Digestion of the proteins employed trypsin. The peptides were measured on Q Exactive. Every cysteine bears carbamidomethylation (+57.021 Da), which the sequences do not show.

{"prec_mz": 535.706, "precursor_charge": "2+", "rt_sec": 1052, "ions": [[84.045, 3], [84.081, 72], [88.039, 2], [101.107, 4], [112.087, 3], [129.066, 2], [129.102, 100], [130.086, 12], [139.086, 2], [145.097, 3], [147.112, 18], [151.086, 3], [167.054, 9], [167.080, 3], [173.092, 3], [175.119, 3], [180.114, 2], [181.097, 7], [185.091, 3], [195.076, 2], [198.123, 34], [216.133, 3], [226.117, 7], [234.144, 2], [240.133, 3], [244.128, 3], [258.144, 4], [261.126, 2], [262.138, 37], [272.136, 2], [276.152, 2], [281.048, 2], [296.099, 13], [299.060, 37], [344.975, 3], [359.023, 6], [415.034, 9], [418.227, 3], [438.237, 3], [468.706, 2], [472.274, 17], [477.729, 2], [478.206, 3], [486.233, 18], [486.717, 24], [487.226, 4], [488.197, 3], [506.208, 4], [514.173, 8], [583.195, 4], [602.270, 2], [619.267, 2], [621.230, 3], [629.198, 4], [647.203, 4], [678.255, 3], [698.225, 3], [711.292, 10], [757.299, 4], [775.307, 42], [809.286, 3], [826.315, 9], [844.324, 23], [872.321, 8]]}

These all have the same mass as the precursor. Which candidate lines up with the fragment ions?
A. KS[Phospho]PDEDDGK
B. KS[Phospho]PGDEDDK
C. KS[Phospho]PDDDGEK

Best fit: B
Looking at matched b and y ions, we get 4 for A, 7 for B and 5 for C.

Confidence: 0.99
Assignments:
* 84.05 = imm E-H2O
* 84.08 = imm K-NH3
* 88.04 = imm D
* 101.11 = a1+
* 129.10 = y1-H2O+
* 130.09 = y1-NH3+
* 147.11 = y1+
* 198.12 = b2-H3PO4+
* 244.13 = y2-H2O+
* 262.14 = y2+
* 296.10 = b2+
* 486.72 = precursor-H3PO4++
* 488.20 = y4-H2O+
* 506.21 = y4+
* 514.17 = internal-PGDED
* 621.23 = y5+
* 629.20 = internal-PGDEDD
* 678.26 = y6+
* 711.29 = b7-H3PO4+
* 757.30 = y7-H2O+
* 775.31 = y7+
* 826.32 = b8-H3PO4+
* 844.32 = y8-H3PO4+